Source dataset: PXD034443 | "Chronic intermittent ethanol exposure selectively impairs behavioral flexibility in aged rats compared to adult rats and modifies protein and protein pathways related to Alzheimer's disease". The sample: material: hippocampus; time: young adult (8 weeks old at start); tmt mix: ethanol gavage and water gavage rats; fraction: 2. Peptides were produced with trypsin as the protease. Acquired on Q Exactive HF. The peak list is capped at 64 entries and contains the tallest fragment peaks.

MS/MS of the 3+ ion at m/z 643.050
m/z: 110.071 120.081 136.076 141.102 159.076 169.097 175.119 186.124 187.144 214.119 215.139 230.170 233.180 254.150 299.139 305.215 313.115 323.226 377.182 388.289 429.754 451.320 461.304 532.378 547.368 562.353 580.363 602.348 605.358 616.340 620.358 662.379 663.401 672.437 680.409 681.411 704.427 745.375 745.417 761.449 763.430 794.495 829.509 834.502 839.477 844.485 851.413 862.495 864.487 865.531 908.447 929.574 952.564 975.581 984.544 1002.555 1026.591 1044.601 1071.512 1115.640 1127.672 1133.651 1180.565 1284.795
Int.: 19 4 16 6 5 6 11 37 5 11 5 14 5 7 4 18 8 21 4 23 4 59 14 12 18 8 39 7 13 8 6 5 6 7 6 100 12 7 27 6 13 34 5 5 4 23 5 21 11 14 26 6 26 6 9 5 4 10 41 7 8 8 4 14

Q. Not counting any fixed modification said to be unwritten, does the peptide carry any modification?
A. Yes, report a TMTpro tag on K2 and a TMTpro tag on K13.

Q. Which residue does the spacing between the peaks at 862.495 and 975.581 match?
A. The match is leucine or isoleucine (L/I): gap 113.086, residue mass 113.084.

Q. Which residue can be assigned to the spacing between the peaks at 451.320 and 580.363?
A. Measured gap 129.043 versus residue mass 129.043: a match to glutamate (E).

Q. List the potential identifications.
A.
- VK[TMTpro]GDGTISAITEK[TMTpro] - 99%

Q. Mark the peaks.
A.
681.411	y3+
451.320	y1+
580.363	y2+
794.495	y4+
952.564	y6+
844.485	b6-H2O+
862.495	b6+
305.215	whole tag
865.531	y5+
605.358	int(K[TMTpro]GD)
704.427	b4+
532.378	b2+
1044.601	b8-H2O+
1133.651	b9+
562.353	y2-H2O+
1115.640	b9-H2O+
975.581	b7+
663.401	y3-H2O+
761.449	b5+
215.139	int(TI)
159.076	int(GT)
187.144	int(TI-CO)
662.379	int(K[TMTpro]GDG)
834.502	a6+